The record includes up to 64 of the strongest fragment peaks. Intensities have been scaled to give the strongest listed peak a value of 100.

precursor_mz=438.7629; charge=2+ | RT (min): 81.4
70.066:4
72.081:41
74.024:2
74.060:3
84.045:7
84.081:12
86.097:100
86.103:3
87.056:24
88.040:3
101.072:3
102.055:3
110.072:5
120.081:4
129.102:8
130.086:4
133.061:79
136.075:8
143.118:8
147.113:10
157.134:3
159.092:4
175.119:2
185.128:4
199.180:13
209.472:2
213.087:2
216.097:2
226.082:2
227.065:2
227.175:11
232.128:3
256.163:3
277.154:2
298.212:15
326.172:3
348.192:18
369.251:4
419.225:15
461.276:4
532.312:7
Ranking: {"ILALYAVN": 0.90}
Modified residues: none
Precursor mass error: -0.5 ppm
Share of listed intensity explained: 72%
Backbone bonds with an ion: 4 of 7
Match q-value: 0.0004
Organism: Streptococcus mutans
Neutral mass: 875.511 Da
Order not shown by the fragments: L4-A6
Peak assignments: y1 (133.061); y2 (232.128); b2 (227.175); b3 (298.212); a2 (199.180); int LA-CO (157.134); int LA (185.128); int LY (277.154); int ALY (348.192); int LALY (461.276); immonium V (72.081); immonium L/I (86.097); immonium N (87.056); immonium Y (136.075)

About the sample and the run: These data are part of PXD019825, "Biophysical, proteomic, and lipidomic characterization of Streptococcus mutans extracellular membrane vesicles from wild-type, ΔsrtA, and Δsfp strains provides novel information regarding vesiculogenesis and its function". The sample analysed here came from Streptococcus mutans serotype C. Experimental condition: material: cytoplasmic membrane; medium: Terleckyj defined medium; genotype: srtA deletion. The digest was prepared with trypsin. Source instrument: Q Exactive HF.